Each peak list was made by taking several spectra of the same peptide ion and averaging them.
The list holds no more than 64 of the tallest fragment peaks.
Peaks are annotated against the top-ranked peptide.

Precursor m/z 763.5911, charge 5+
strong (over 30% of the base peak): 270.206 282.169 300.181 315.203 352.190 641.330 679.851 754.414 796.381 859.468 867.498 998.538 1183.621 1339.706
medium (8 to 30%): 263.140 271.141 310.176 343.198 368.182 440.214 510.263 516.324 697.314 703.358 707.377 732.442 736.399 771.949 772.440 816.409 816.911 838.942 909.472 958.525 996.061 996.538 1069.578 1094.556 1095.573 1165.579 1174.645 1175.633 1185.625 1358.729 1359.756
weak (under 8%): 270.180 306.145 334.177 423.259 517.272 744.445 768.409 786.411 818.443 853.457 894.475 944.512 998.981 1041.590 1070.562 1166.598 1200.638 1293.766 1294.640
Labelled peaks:
y5	516.324
y7 +LD	744.445
y8 +D	859.468
y9 +V	958.525
y11 +NQ	1200.638
y13 +GT	1358.729
y13++	679.851
y14++ +I	736.399
y15++ +C[+57.0215]	816.409
b3 +THL	352.190
b6 +TED	697.314
b7 +V	796.381
b8 +I	909.472
b10 +NA	1094.556
b11 +A	1165.579
b12 +E	1294.640
b14++ +KL	768.409
b16++ +VA	853.457
y10-NH3	1069.578
y11-NH3	1183.621
b3-H2O	334.177
b13-NH3++	703.358
y15++ 13C	816.911
b11 13C	1166.598
Candidates: {"THLTEDVINAAEKLVAIGC[+57.0215]FC[+57.0215]IGTNQVDLDAAAKR": "very high"}
Chemical formula: C163H269N47O54S2; Bond coverage: 17 of 34; Source protein: D-3-phosphoglycerate dehydrogenase (serA, P0A9T0); Residues: 63-97; Taxon: Escherichia coli

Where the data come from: organism=Escherichia coli. Fragmented by HCD.